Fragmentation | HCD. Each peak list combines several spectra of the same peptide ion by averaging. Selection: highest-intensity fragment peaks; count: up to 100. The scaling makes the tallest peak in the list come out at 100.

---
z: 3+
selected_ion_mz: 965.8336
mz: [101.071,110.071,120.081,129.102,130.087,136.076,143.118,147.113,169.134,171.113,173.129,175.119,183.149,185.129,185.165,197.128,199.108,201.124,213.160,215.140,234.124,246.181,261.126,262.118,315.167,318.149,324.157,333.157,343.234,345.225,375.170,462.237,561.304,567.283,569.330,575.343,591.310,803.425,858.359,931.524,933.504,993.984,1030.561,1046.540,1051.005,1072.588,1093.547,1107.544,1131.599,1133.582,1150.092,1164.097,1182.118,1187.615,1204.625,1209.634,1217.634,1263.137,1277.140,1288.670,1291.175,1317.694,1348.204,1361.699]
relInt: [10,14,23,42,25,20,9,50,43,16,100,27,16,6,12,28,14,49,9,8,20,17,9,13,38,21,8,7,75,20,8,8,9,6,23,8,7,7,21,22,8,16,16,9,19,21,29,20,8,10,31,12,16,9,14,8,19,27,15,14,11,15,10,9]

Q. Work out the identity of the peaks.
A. 173.129 is a2, 343.234 is y3, 147.113 is y1, 201.124 is b2, 169.134 is int. PV-CO, 129.102 is y1-H2O, 315.167 is b3, 197.128 is int. PV, 130.087 is y1-NH3, 120.081 is imm F, 569.330 is y5, 136.076 is imm Y, 234.124 is int. NF-CO, 1107.544 is b21++, 1217.634 is y23++, 1051.005 is b20++, 246.181 is y2, 1030.561 is y19++, 171.113 is int. GL, 1182.118 is y22++, 993.984 is b18++, 1277.140 is b24++, 1317.694 is y13, 1204.625 is y12, 262.118 is int. NF, 185.165 is int. VI-CO, 1164.097 is b22++, 1291.175 is y24++, 1133.582 is y11, 1348.204 is y25++, 143.118 is int. GL-CO, 213.160 is int. VI, 1046.540 is y10, 462.237 is b4, 1131.599 is y21++, 324.157 is int. PEP, 333.157 is int. NFA, 185.129 is int. IA

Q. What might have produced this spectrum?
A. SLNFATSDNRPLYVIASDGGLLPEPVK with a sodium ion in place of a proton (+21.982 Da); the site is not settled
Est. probability: 99%

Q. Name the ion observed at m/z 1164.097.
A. The identity of the m/z 1164.097 peak is b22++: the first 22 residues (SLNFATSDNRPLYVIASDGGLL), charge 2+.